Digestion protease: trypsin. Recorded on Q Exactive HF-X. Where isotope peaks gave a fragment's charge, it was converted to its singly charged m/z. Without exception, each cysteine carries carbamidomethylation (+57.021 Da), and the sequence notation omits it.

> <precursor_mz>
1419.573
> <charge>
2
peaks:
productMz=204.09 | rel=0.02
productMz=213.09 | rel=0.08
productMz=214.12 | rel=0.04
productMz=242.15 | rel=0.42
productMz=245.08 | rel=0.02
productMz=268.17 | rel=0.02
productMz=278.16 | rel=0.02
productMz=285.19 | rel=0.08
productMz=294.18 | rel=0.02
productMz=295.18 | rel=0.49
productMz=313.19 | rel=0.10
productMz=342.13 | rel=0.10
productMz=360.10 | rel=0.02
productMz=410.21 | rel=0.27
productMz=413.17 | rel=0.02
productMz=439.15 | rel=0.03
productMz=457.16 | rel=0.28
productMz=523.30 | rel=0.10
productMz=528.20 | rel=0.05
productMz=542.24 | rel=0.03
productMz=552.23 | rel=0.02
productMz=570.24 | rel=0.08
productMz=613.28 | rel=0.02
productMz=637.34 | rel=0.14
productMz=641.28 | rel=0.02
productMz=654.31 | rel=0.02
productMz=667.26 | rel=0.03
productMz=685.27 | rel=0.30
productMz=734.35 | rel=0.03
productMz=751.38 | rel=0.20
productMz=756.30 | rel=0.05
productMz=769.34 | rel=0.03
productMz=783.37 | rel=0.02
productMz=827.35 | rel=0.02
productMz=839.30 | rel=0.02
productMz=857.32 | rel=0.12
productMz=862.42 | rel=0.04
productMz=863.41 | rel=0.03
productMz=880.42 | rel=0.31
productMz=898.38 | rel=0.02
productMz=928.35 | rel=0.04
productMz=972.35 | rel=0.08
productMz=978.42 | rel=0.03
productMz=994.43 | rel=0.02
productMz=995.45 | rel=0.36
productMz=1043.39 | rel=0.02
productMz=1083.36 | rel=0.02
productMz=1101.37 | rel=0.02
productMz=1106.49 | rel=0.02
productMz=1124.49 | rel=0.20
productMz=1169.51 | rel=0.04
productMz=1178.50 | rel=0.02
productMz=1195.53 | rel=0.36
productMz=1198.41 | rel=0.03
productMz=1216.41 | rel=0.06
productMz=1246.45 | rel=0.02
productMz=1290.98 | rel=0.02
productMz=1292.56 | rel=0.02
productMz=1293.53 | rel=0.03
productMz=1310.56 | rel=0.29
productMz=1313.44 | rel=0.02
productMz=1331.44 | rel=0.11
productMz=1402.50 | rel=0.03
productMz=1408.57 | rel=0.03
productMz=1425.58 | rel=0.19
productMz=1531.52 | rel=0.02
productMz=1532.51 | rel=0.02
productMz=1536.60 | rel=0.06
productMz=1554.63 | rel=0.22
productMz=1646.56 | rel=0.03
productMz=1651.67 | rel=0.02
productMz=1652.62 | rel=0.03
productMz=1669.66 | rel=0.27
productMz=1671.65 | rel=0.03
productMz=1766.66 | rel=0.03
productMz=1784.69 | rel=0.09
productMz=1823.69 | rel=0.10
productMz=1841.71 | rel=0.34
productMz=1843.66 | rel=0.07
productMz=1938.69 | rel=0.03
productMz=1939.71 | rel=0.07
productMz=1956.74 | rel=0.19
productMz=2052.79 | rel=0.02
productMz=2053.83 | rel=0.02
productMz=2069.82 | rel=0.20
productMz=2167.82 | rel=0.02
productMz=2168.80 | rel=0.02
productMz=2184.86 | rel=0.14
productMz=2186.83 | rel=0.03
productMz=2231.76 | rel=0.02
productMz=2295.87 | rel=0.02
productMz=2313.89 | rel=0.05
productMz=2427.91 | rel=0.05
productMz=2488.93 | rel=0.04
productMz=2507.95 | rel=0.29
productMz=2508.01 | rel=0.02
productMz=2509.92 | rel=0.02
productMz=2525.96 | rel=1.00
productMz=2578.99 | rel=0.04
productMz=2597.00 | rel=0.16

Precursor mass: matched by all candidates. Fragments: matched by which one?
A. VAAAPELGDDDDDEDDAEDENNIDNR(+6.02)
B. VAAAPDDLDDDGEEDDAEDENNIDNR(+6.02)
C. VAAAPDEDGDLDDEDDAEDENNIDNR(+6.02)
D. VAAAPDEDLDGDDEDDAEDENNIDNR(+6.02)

D. b and y ions matched: 19 for A, 19 for B, 24 for C and 26 for D.

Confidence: very strong, 99%
Labelled peaks:
| m/z | ion |
|---|---|
| 295.18 | y2 |
| 410.21 | y3 |
| 523.30 | y4 |
| 637.34 | y5 |
| 751.38 | y6 |
| 880.42 | y7 |
| 995.45 | y8 |
| 1124.49 | y9 |
| 1195.53 | y10 |
| 1310.56 | y11 |
| 1425.58 | y12 |
| 1554.63 | y13 |
| 1669.66 | y14 |
| 1784.69 | y15 |
| 1841.71 | y16 |
| 1956.74 | y17 |
| 2069.82 | y18 |
| 2184.86 | y19 |
| 2313.89 | y20 |
| 2525.96 | y22 |
| 2597.00 | y23 |
| 242.15 | b3 |
| 313.19 | b4 |
| 654.31 | b7 |
| 769.34 | b8 |
| 1169.51 | b12 |
| 278.16 | y2-17 |
| 734.35 | y6-17 |
| 862.42 | y7-18 |
| 978.42 | y8-17 |
| 1106.49 | y9-18 |
| 1178.50 | y10-17 |
| 1293.53 | y11-17 |
| 1408.57 | y12-17 |
| 1536.60 | y13-18 |
| 1652.62 | y14-17 |
| 1766.66 | y15-18 |
| 1823.69 | y16-18 |
| 1939.71 | y17-17 |
| 2052.79 | y18-17 |
| 2167.82 | y19-17 |
| 2295.87 | y20-18 |
| 2507.95 | y22-18 |
| 2578.99 | y23-18 |
| 285.19 | a4 |
| 213.09 | int PD |
| 214.12 | int AAA |
| 245.08 | int DE |
| 342.13 | int PDE |
| 360.10 | int DED |
| 413.17 | int APDE |
| 457.16 | int PDED |
| 570.24 | int PDEDL |
| 685.27 | int PDEDLD |